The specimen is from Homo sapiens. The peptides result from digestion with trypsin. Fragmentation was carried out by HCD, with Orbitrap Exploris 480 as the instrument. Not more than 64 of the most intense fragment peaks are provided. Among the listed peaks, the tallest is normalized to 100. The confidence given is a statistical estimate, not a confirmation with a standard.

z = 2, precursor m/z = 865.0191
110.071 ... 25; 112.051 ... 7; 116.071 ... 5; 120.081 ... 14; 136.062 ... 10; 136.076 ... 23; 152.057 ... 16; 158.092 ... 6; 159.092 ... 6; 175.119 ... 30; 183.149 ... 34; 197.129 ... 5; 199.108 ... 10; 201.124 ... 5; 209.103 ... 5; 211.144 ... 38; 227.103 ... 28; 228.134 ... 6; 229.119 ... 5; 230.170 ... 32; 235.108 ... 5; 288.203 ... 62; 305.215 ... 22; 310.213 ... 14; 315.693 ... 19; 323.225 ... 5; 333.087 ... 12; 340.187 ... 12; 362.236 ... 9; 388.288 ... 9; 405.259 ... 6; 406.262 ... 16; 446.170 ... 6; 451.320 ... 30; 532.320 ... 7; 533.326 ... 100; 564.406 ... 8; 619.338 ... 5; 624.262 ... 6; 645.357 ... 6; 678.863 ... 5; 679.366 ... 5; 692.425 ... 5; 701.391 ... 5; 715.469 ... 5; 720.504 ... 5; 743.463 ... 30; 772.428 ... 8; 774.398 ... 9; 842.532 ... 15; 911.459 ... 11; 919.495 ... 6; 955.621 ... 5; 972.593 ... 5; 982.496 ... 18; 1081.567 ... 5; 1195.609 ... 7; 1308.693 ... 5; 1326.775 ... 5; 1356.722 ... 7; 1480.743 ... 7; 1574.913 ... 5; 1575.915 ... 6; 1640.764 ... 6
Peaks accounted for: 451.320 [y(1)] | 362.236 [b(1)] | 701.391 [b(4)] | 772.428 [b(5)] | 919.495 [b(6)] | 120.081 [immonium F] | 305.215 [tag ion]
Leading candidate: (+304.21)-GPQNAFFLVK(+304.21)
Confidence in the match: strong, 90%
Modifications: a TMTpro tag on the N-terminus and a TMTpro tag on K10
Chemical formula: C70[13C]14H131N15[15N]4O19
Intensity explained: 11%
Backbone bonds with an ion: 5 of 9
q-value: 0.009
Neutral mass: 1728.024 Da
Residues whose order the peaks leave open: P2-N4, F7-V9